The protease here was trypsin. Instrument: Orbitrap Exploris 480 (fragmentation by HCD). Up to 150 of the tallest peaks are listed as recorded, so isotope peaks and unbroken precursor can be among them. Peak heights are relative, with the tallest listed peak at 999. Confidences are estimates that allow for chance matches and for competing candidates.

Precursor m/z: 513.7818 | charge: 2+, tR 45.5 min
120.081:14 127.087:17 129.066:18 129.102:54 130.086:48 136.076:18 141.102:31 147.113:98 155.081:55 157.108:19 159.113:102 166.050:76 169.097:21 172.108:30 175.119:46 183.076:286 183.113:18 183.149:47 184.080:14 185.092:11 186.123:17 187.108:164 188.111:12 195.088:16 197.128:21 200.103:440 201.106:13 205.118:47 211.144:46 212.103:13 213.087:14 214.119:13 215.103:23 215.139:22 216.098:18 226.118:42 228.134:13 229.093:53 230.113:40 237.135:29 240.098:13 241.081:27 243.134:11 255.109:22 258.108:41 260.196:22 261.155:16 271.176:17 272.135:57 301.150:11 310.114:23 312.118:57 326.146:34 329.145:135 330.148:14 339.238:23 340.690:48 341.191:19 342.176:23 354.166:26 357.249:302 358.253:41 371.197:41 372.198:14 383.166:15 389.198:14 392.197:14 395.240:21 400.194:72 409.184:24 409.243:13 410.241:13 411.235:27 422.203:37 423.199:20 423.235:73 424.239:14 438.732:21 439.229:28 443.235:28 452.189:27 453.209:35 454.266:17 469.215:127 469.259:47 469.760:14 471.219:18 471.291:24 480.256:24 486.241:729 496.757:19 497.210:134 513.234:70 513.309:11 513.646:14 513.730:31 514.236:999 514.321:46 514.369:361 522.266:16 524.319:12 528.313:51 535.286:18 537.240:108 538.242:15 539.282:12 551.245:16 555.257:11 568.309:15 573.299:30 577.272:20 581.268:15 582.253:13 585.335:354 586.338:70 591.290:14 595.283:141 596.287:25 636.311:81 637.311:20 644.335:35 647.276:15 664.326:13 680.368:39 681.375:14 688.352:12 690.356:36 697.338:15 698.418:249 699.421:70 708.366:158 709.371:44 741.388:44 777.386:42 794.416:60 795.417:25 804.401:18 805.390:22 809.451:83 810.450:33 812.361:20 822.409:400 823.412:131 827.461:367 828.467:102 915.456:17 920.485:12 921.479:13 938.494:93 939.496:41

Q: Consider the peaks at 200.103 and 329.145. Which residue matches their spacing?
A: A residue mass of 129.043, that of glutamate (E), matches the observed gap of 129.042.

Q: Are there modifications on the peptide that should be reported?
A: No, nothing to report.

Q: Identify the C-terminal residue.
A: Residue: lysine (K).

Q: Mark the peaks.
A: y1 (147.113), y2 (260.196), y3 (357.249), y4 (471.291), y5 (528.313), y6 (585.335), y7 (698.418), y8 (827.461), b2 (200.103), b3 (329.145), y1-H2O (129.102), y1-NH3 (130.086), y3-H2O (339.238), y4-NH3 (454.266), y6-NH3 (568.309), y8-H2O (809.451), y9-NH3 (938.494), y9-H2O++ (469.259), b2-NH3 (183.076), b3-NH3 (312.118), a2 (172.108), a3 (301.150), internal LGG (228.134), internal GGN (229.093), internal GGNP (326.146), internal LGGN (342.176), b2-NH3 M+1 (184.080), b2 M+1 (201.106), b3 M+1 (330.148), y3 M+1 (358.253), y9-H2O++ M+1 (469.760), y6 M+1 (586.338), y7 M+1 (699.421), y8-H2O M+1 (810.450), y8 M+1 (828.467), y9-NH3 M+1 (939.496)

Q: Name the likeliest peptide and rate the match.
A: AQELGGNPLK (high)

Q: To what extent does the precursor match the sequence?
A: m/z calculated: 513.7826. Resulting error: -1.5 ppm.

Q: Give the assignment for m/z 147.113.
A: Assignment for m/z 147.113: y1, i.e. the last residue (K), charge 1+.

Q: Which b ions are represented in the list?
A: b2 and b3.

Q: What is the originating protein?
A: NAD(P)-binding domain-containing protein (AXG93_960s1210, A0A176VIE5), residues 523 to 532.